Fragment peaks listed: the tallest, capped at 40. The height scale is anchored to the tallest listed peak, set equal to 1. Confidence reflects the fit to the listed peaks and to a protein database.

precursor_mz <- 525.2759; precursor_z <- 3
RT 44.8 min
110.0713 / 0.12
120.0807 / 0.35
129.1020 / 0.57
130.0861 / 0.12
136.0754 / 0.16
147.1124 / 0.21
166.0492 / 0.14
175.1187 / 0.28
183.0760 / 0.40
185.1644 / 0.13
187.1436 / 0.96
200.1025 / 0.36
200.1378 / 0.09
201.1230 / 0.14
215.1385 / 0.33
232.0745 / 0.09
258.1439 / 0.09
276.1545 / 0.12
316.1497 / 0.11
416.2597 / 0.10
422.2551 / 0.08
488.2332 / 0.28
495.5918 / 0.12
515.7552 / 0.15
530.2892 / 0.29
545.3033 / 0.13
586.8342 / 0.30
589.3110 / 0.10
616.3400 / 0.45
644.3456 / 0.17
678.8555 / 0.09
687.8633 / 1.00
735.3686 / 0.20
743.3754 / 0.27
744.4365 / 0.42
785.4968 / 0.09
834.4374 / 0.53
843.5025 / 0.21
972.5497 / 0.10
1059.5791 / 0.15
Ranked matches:
  AQSDLSEVKAELQR (confidence 99%)
Modifications: none | Elemental formula: C65H112N20O25 | Theoretical neutral mass: 1572.8107 Da | Mass error: -3.1 ppm | Intensity explained: 52% | Cleavages seen: 11 of 13 | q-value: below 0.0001 | Order not shown by the fragments: A1-Q2, L12-Q13
Assigned peaks: 175.1187 (y1), 183.0760 (b2-NH3), 200.1025 (b2), 200.1378 (internal KA), 201.1230 (internal LS), 316.1497 (internal SDL), 416.2597 (y3), 422.2551 (y7^2), 530.2892 (y9^2), 545.3033 (y4), 586.8342 (y10^2), 616.3400 (y5), 644.3456 (y11^2), 678.8555 (y12-H2O^2), 687.8633 (y12^2), 743.3754 (y13-NH3^2), 744.4365 (y6), 843.5025 (y7), 972.5497 (y8), 1059.5791 (y9)

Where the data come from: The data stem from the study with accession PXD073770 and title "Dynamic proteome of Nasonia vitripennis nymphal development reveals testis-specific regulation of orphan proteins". Material from Nasonia vitripennis was analysed. The proteins underwent trypsin digestion. Spectra were acquired on Q Exactive HF.